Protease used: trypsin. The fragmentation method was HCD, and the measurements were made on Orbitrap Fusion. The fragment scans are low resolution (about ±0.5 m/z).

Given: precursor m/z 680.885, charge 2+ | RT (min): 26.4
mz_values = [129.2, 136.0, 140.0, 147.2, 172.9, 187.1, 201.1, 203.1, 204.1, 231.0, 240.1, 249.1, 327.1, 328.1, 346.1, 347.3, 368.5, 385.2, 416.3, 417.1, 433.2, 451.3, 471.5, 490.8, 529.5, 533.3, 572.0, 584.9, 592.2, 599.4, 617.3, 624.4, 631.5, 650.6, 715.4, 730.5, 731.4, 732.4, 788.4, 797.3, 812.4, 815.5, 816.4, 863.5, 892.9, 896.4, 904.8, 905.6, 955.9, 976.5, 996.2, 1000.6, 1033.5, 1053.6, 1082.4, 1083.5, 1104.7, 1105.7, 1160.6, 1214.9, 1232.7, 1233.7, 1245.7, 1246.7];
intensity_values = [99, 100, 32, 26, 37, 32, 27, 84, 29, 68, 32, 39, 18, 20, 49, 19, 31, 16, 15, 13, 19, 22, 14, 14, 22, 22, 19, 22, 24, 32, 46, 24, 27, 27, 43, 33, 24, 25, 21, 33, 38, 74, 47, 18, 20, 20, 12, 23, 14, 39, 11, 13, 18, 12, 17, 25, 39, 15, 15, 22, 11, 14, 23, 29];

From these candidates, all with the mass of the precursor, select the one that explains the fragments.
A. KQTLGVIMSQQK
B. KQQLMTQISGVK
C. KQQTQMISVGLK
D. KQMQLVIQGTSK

(B)
The b and y ions that match come to 7 for A, 12 for B, 8 for C and 6 for D.

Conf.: 0.98
Fragment annotation:
147.2 y1
631.5 y6
732.4 y7
863.5 y8
976.5 y9
1104.7 y10
1232.7 y11
617.3 y11 2+
385.2 b3
730.5 b6
129.2 y1-H2O
240.1 b2-NH3
1105.7 y10 M+1